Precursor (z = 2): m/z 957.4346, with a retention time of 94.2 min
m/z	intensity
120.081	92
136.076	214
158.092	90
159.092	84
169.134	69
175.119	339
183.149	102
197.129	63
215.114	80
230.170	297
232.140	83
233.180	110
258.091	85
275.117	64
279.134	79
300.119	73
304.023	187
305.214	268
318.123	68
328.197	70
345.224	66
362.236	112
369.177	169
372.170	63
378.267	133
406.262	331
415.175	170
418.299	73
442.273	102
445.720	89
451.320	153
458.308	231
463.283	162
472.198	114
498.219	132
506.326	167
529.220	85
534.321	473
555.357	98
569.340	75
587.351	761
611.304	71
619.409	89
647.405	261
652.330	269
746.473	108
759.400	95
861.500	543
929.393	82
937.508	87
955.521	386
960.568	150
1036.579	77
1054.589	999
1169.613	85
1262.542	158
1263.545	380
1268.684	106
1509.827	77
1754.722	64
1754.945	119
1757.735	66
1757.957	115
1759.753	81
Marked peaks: y(1) +R 175.119, y(8) 929.393, y(10) +WF 1262.542, b(1) +(tmtpro)-T 406.262, b(3) +MD 652.330, y(1)-NH3 158.092, y(2)-NH3 318.123, y(3)-NH3 415.175, y(4)-NH3 472.198, y(5)-NH3 529.220, a(1) 378.267, F immonium 120.081, Y immonium 136.076, W immonium 159.092, intact tag 305.214
Potential peptides:
1) (tmtpro)-TMDWFGYYGGPC(cam)R, 0.90
PTMs: a TMTpro tag on the N-terminus and carbamidomethylation on C12
Mass error: -0.8 ppm
Matched intensity: 23%
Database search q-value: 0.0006
Source protein: 4-hydroxy-2-oxoglutarate aldolase, mitochondrial (Hoga1, A6JHA2)
Residues the ladder does not order: M2-D3, W4-F5, G6-C12
Looks chimeric with: (tmtpro)-TGAIVDVPVGDELLGR, charge 2, m/z 958.04; its peaks: y(2) 232.140, y(3) 345.224, y(4) 458.308, b(2) 463.283, b(3) 534.321, y(5) 587.351, b(4) 647.405, b(5) 746.473, y(7) 759.400, b(6) 861.500, y(9) 955.521, b(7) 960.568, y(10) 1054.589, y(11) 1169.613, y(12) 1268.684, y(15) 1509.827

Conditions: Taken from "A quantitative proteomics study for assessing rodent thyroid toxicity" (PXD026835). The biological source of the sample is Rattus norvegicus. The sample: strain: Wistar (RjHan:WI), male; material: liver; fraction: 1. The proteins were cleaved with trypsin. Note that the data were acquired on Q Exactive HF with HCD fragmentation.